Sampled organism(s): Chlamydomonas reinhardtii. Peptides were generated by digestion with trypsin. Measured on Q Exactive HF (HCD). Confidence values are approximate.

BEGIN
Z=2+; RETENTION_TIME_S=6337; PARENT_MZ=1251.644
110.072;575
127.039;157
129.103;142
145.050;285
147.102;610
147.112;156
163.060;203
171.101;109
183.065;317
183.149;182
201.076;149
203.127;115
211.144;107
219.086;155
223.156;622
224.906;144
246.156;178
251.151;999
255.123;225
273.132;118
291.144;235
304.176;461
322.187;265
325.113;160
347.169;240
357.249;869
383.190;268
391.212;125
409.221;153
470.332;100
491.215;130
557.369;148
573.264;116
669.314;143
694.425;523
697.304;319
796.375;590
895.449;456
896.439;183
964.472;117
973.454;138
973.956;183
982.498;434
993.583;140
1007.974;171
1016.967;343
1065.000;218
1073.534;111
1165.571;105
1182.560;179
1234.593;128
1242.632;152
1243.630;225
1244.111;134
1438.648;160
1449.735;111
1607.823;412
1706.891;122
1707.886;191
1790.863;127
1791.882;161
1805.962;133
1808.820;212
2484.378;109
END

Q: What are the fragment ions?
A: [(147.11, "y1+ +K"), (357.25, "y3+ +PI"), (470.33, "y4+ +I"), (557.37, "y5+ +S"), (694.43, "y6+ +H"), (993.58, "y9+ +ALD"), (1607.82, "y15+"), (1706.89, "y16+ +V"), (1805.96, "y17+ +V"), (251.15, "b2+ +HL"), (322.19, "b3+ +A"), (409.22, "b4+ +S"), (697.30, "b7+ +C(+57.02)GA"), (796.38, "b8+ +V"), (895.45, "b9+ +V"), (1182.56, "b12+ +SAE"), (1438.65, "b14+ +QQ"), (973.45, "b19++"), (1016.97, "b20++ +S"), (1073.53, "b21++ +I"), (129.10, "y1-H2O+"), (304.18, "b3-H2O+"), (391.21, "b4-H2O+"), (964.47, "b10-H2O+"), (1790.86, "b18-H2O+"), (1007.97, "b20-H2O++"), (1065.00, "b21-NH3++"), (223.16, "a2+"), (669.31, "a7+"), (1242.63, "p-H2O++"), (183.15, "internal-IP-CO"), (211.14, "internal-IP"), (110.07, "imm(H)"), (973.96, "b19++ iso1"), (1707.89, "y16+ iso1")]

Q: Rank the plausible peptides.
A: HLASC(+57.02)GAVVSAEQQAALDHSIPIK
Chance of being right: 0.99

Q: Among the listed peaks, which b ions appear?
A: b2, b3, b4, b7, b8, b9, b12, b14, b19, b20 and b21.

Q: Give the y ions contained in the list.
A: y1, y3, y4, y5, y6, y9, y15, y16 and y17.

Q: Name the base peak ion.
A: At m/z 251.151: b2+, corresponding to the first 2 residues (HL), charge 1+.